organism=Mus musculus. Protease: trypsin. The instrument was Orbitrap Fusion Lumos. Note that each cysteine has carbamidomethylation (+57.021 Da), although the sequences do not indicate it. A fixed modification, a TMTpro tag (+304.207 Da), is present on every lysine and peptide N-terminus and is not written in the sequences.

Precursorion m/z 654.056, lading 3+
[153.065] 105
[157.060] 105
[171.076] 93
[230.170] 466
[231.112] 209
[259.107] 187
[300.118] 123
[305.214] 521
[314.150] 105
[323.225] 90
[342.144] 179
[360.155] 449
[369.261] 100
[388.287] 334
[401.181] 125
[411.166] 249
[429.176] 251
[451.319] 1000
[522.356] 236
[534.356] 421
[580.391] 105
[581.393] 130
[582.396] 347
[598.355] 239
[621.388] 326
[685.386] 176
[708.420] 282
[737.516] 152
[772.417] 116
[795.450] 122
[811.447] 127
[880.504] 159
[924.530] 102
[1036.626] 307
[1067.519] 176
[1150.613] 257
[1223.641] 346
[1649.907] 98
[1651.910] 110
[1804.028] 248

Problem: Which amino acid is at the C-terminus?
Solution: Lysine, written K.

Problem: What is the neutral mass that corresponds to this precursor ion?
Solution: 1959.146 Da [(m/z − 1.00728) × 3].

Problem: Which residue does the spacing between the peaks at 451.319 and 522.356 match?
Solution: The residue matching the gap of 71.037 is alanine (A), residue mass 71.037.

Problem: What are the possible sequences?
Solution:
#1 KPSDISSDAK | 0.99

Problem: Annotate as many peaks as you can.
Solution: 451.32 (y1), 522.36 (y2), 811.45 (y5), 924.53 (y6), 1223.64 (y9), 737.52 (b1), 369.26 (b1++), 1036.63 (b4), 300.12 (int(PSD)), 305.21 (intact tag)